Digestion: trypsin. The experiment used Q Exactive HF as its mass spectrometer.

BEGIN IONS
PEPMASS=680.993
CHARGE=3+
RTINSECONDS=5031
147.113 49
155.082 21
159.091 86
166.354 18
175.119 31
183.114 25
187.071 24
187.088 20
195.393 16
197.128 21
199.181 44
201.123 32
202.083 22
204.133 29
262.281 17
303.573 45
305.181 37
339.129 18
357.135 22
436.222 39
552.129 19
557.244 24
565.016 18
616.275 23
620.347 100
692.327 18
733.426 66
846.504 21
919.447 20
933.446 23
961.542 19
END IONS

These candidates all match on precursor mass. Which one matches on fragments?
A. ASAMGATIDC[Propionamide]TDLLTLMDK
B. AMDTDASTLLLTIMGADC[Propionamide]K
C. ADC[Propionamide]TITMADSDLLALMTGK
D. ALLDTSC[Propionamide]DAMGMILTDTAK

Answer: C
Matched b and y ions per candidate: 1 for A, 1 for B, 9 for C and 1 for D.

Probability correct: 99%
Annotated peaks: 620.347: y6+; 733.426: y7+; 147.113: y1+; 436.222: y4+; 305.181: y3+; 204.133: y2+; 557.244: b5-H2O+; 187.071: b2+; 846.504: y8+; 919.447: y17-NH3++; 961.542: y9+